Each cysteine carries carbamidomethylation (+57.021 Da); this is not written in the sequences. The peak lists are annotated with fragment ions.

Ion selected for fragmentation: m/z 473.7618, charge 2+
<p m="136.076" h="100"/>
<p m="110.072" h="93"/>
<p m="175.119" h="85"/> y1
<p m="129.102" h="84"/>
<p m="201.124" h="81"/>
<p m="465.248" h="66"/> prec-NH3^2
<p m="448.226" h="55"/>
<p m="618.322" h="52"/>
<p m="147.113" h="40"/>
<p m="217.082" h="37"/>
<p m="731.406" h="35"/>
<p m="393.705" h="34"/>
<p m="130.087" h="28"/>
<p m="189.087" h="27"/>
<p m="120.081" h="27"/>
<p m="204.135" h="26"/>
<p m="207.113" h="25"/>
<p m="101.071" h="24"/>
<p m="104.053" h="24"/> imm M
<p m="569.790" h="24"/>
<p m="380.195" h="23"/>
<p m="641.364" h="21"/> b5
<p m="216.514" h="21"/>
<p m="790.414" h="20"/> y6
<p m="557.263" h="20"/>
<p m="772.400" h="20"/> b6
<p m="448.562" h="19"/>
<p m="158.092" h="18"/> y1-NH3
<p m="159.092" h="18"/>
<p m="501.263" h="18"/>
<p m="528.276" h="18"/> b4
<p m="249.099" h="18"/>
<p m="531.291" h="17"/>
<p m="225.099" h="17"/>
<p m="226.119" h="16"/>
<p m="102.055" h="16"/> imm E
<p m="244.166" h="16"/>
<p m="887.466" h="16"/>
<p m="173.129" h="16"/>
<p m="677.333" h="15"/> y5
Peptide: RLEEIMR, probability 99%
Calculated monoisotopic mass: 945.5066 Da; Precursor error: +2.6 ppm; Share of listed intensity explained: 23%; Cleavages seen: 5 of 6; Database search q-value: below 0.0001; From protein: Ensconsin (Map7, O88735); Organism: Mus musculus

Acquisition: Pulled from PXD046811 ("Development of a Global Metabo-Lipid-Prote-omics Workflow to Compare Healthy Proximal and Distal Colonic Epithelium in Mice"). Sample from Mus musculus. The sample: genotype: wild type; health: healthy. Proteolysis: trypsin. Tandem mass spectra were obtained on Q Exactive HF-X by means of HCD fragmentation.